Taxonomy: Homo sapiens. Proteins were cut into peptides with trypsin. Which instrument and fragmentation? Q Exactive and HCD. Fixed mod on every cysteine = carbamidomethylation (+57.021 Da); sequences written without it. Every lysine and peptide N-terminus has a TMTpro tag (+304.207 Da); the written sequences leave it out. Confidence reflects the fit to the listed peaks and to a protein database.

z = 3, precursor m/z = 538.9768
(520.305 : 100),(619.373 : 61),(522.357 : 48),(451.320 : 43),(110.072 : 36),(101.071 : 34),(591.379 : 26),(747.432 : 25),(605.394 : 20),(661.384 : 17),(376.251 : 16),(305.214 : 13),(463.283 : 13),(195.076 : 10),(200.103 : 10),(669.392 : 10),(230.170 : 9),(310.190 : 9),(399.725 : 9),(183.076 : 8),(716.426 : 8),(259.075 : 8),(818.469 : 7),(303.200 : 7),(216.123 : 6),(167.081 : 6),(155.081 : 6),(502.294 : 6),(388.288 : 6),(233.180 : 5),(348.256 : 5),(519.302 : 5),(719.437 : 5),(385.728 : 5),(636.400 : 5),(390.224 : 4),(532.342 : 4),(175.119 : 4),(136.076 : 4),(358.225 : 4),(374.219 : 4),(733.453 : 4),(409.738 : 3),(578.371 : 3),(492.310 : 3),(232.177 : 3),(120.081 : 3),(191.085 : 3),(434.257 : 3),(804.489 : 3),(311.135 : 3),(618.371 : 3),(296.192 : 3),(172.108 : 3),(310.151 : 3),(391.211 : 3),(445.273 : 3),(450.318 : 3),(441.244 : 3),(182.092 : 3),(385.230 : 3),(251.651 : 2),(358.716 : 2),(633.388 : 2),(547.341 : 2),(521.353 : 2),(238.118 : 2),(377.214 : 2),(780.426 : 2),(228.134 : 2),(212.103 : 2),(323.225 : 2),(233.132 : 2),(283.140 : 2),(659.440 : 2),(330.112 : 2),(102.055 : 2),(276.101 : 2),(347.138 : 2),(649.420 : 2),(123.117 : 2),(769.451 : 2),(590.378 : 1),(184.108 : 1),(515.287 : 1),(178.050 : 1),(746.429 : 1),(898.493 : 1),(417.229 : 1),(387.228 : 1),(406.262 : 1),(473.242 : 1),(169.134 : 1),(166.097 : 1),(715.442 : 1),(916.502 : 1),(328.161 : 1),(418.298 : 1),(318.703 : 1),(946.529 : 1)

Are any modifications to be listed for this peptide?
Yes, it carries oxidation on M8.

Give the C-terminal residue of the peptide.
Lysine (K).

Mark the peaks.
101.07 -> imm Q | 172.11 -> internal-QA-CO | 200.10 -> internal-QA | 228.13 -> internal-VQ | 276.10 -> internal-QM(+15.99) | 305.21 -> whole tag | 328.16 -> internal-QAQ | 347.14 -> internal-AQM(+15.99) | 348.26 -> a1 | 376.25 -> b1 | 445.27 -> b2-H2O | 451.32 -> y1 | 463.28 -> b2 | 492.31 -> a3 | 502.29 -> b3-H2O | 520.31 -> b3 | 522.36 -> y2 | 591.38 -> a4 | 605.39 -> y3-CH4SO | 619.37 -> b4 | 669.39 -> y3 | 719.44 -> a5 | 733.45 -> y4-CH4SO | 747.43 -> b5 | 780.43 -> y4-NH3 | 804.49 -> y5-CH4SO | 818.47 -> b6 | 946.53 -> b7

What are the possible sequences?
ASGVQAQM(+15.99)AK
Confidence: confident